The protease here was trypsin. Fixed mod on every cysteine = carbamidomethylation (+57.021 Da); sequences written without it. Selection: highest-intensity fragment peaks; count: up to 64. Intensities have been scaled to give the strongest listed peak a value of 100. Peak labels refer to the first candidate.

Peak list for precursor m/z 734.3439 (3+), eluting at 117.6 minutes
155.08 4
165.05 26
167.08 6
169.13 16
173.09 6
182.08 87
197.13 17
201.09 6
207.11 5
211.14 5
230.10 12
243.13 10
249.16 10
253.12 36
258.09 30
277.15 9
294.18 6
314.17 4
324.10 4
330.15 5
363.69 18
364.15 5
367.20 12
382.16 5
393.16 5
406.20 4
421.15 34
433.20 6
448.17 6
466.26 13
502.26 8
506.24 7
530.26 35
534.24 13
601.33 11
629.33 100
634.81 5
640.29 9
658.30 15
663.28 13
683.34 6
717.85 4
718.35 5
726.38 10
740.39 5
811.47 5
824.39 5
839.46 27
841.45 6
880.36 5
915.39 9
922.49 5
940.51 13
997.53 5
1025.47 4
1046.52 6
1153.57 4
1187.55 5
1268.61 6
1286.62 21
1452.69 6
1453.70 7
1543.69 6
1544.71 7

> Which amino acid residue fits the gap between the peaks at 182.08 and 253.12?
A gap of 71.04 fits alanine (A), residue mass 71.04.

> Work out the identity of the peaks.
- y1 +Y, 182.08
- y2 +A, 253.12
- y3 +E, 382.16
- y5 +YI, 658.30
- y7 +PC, 915.39
- b2 +VP, 197.13
- b3 +P, 294.18
- b5 +TA, 466.26
- b6 +Y, 629.33
- b7 +P, 726.38
- b8 +L, 839.46
- b9 +T, 940.51
- b10 +G, 997.53
- b13 +SSD, 1286.62
- b15 +PC, 1543.69
- y3-H2O, 364.15
- y5-H2O, 640.29
- b9-H2O, 922.49
- b12-H2O, 1153.57
- b13-H2O, 1268.61
- a2, 169.13
- a6, 601.33
- a8, 811.47
- int. TA-H2O, 155.08
- int. TA, 173.09
- int. EA, 201.09
- int. PL, 211.14
- int. PC-CO, 230.10
- int. IE, 243.13
- int. YI-CO, 249.16
- int. PC, 258.09
- int. YI, 277.15
- int. IEA, 314.17
- int. CY, 324.10
- int. PPTA, 367.20
- int. YIE, 406.20
- int. PCY, 421.15
- int. PTAY, 433.20
- int. PPTAY, 530.26
- int. PCYI, 534.24
- int. PCYIE, 663.28
- b15 isotope, 1544.71

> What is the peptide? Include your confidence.
VPPTAYPLTGSSDPCYIEAY
Match confidence: 99%

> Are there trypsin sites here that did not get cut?
The peptide contains none.

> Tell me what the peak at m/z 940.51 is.
The peak at m/z 940.51 is assigned to b9, which represents the first 9 residues (VPPTAYPLT), charge 1+.